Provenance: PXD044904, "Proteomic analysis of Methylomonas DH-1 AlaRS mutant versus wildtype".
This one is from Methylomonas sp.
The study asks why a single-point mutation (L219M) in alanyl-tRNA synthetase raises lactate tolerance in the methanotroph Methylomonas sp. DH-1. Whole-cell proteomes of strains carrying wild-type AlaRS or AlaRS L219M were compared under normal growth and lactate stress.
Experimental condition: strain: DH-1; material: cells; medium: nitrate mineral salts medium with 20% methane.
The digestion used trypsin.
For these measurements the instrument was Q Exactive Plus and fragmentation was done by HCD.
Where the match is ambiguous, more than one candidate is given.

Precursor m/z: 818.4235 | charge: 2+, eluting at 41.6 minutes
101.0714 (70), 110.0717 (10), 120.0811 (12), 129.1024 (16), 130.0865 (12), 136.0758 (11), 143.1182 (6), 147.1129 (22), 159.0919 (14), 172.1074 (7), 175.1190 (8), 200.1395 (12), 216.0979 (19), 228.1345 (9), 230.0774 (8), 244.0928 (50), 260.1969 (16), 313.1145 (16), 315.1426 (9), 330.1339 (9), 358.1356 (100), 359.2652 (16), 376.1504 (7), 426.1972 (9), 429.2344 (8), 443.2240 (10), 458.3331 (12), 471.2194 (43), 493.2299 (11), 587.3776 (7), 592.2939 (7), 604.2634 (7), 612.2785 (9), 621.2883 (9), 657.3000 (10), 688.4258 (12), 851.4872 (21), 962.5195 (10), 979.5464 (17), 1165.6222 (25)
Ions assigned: 101.0714 = a1, 129.1024 = y1-H2O, 130.0865 = y1-NH3, 136.0758 = Y immonium, 147.1129 = y1, 159.0919 = W immonium, 200.1395 = internal NL-CO, 216.0979 = a2, 228.1345 = internal NL, 230.0774 = internal DN, 244.0928 = b2, 260.1969 = y2, 315.1426 = internal WQ, 358.1356 = b3, 359.2652 = y3, 429.2344 = internal TEVV, 443.2240 = a4, 458.3331 = y4, 471.2194 = b4, 493.2299 = internal YTEV, 587.3776 = y5, 657.3000 = b5, 688.4258 = y6, 851.4872 = y7, 962.5195 = y8-NH3, 979.5464 = y8, 1165.6222 = y9
Suggested sequence: [Carbamidomethyl]-ADNLWQYTEVVIK
Confidence: 0.75